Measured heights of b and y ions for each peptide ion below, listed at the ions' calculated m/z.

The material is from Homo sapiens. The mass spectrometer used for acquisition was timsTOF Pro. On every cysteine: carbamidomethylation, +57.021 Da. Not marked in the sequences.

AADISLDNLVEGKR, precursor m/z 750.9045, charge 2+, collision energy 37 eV
258.108	100	b3
303.214	17	y2
360.235	23	y3
371.193	3	b4
458.225	54	b5
489.278	33	y4
571.309	18	b6
588.346	72	y5
686.336	3	b7
701.430	24	y6
800.378	10	b8
815.473	43	y7
913.463	17	b9
930.500	49	y8
1012.531	12	b10
1043.584	32	y9
1130.616	50	y10
1141.573	15	b11
1198.595	7	b12
1243.700	8	y11
1326.690	9	b13
1358.727	16	y12

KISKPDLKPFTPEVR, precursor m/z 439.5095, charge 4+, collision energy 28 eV
242.186	13	b2
250.645	11	y4++
274.187	47	y2
403.230	12	y3
423.229	10	y7++
455.790	4	b8++
457.313	6	b4
500.283	100	y4
601.330	11	y5
601.332	25	y10++
669.393	8	b6
748.399	5	y6
782.477	6	b7
845.452	6	y7
910.572	4	b8

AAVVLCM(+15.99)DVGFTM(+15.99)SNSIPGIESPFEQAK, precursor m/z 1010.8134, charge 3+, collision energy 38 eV
242.150	28	b3
341.218	25	b4
346.208	11	y3
454.302	23	b5
475.251	12	y4
601.806	100	y11++
614.333	22	b6
658.348	23	y12++
719.372	17	y6
761.368	18	b7
802.402	20	y15++
806.404	21	y7
876.395	4	b8
935.447	12	y8
975.464	25	b9
999.977	38	y18++
1028.488	35	y19++
1032.485	4	b10
1048.531	4	y9
1105.552	10	y10
1179.554	17	b11
1202.605	30	y11
1280.601	11	b12
1289.069	19	y23++
1516.764	4	y14

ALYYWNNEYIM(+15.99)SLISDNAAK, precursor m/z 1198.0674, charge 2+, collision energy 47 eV
518.257	100	y5
605.289	17	y6
718.373	81	y7
1054.463	38	b8
1065.525	36	y10

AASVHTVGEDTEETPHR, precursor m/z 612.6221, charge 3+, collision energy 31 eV
230.114	14	b3
255.643	55	y4++
312.178	8	y2
409.231	75	y3
426.714	32	b9++
435.209	20	y7++
466.241	43	b5
484.228	19	b10++
492.723	40	y8++
510.278	41	y4
534.751	12	b11++
557.244	21	y9++
567.289	28	b6
585.755	40	y10++
599.273	29	b12++
639.321	100	y5
666.357	21	b7
685.813	31	y12++
723.378	24	b8
754.342	30	y13++
768.363	37	y6
803.876	22	y14++
847.392	22	y15++
852.421	14	b9
869.411	27	y7
882.911	17	y16++
967.448	38	b10
984.438	10	y8
1068.496	16	b11
1170.502	10	y10
1197.538	17	b12
1269.571	4	y11

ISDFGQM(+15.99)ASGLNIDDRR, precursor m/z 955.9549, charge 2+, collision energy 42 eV
316.150	62	b3
331.220	39	y2
446.247	90	y3
520.240	100	b5
561.274	30	y4
866.371	46	b8
958.506	17	y8
1045.538	32	y9
1116.576	39	y10
1263.611	67	y11